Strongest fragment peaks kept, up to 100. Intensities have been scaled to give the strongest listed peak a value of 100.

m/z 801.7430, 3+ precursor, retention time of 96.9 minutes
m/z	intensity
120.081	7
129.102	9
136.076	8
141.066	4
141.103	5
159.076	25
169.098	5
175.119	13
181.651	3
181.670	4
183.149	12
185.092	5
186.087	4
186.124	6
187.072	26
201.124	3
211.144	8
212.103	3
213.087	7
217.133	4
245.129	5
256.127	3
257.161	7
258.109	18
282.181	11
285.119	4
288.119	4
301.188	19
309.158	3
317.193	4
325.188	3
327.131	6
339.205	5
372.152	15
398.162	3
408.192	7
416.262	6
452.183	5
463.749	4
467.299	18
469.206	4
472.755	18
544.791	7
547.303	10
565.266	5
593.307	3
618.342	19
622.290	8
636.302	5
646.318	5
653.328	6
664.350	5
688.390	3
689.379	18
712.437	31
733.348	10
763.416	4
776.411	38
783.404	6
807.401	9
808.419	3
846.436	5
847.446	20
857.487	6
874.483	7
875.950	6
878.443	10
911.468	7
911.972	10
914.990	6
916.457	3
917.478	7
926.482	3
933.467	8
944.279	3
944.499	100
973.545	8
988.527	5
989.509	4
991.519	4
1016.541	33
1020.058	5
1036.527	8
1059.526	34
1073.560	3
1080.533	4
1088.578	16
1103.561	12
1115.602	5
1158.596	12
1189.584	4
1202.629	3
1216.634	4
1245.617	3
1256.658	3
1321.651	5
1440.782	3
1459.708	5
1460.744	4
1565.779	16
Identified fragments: 120.081 immonium F, 136.076 immonium Y, 141.103 PA-CO internal, 159.076 a2, 169.098 PA internal, 175.119 y1, 183.149 PL-CO internal, 185.092 DP-CO internal, 186.087 AN internal, 186.124 GK internal, 187.072 b2, 211.144 PL internal, 212.103 NP internal, 213.087 DP internal, 217.133 PF-CO internal, 245.129 PF internal, 256.127 PAS internal, 257.161 AGK internal, 258.109 b3, 282.181 PLA internal, 317.193 y3, 325.188 NPL internal, 339.205 PLAG internal, 372.152 b4, 408.192 PFY internal, 416.262 y4, 452.183 b5-NH3, 463.749 y10-H2O++, 467.299 PLAGK internal, 469.206 b5, 472.755 y10++, 547.303 y5, 565.266 b6-NH3, 618.342 y6, 622.290 PFYVD internal, 636.302 b7-NH3, 653.328 b7, 689.379 y7, 776.411 y8, 847.446 y9, 875.950 y17++, 911.468 y18++, 911.972 y18++ isotope, 917.478 b10-H2O, 926.482 y10-H2O, 944.499 y10, 1016.541 y20++, 1059.526 y11, 1073.560 y21++, 1158.596 y12, 1245.617 b12, 1321.651 y13, 1459.708 b14, 1565.779 y15
Rank 1: DAANPLAGKPFYVDPASAAMVAAR [confident]
Modifications: none
Mass error: +0.8 ppm
Intensity explained: 69%
From protein: Glucanase (celA1, Q79G13)
Residues: 86-109
Termini: one end was not made by the enzyme
Residues the ladder does not order: D1-A2, G8-K9, P10-F11

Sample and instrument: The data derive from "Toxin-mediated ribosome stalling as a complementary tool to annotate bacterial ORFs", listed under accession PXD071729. Sampled organism(s): Mycobacterium tuberculosis H37Rv. Peptides were produced with trypsin as the protease. Data were collected on Orbitrap Eclipse.